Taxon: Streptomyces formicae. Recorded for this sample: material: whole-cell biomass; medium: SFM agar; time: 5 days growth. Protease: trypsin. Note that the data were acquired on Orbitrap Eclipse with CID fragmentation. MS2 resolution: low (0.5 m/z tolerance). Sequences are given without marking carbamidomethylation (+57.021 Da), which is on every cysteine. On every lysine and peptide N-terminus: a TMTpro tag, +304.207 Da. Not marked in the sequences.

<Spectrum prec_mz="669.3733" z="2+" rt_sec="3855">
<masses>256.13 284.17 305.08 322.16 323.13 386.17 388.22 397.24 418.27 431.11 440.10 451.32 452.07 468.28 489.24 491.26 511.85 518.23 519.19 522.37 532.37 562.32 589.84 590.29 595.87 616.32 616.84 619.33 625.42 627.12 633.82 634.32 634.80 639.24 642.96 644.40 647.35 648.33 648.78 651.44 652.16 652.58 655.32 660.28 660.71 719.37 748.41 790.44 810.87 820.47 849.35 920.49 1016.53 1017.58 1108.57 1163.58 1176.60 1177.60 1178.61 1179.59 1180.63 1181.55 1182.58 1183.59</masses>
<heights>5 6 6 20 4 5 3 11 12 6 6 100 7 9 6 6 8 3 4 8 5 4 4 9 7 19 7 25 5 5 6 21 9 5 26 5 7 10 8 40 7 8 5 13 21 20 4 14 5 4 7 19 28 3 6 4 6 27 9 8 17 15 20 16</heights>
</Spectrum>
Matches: {"LATEAPEFR": "99%"}
Precursor mass error: +0.7 ppm | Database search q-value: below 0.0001 | Source protein: NACHT N-terminal Helical domain-containing protein (KY5_0280, A0A291Q1D3) | Position in protein: 212-220 | Species: Streptomyces formicae | Neutral mass: 1336.732 Da | Residues the ladder does not order: none
Ion assignments:
451.32	y3
1016.53	b7
619.33	y5
719.37	b4
322.16	y2
920.49	y8
790.44	b5
660.28	p-H2O^2+
418.27	b1
590.29	b3
849.35	y7
489.24	b2
305.08	y2-NH3
562.32	a3
1163.58	b8
748.41	y6
1017.58	b7 isotope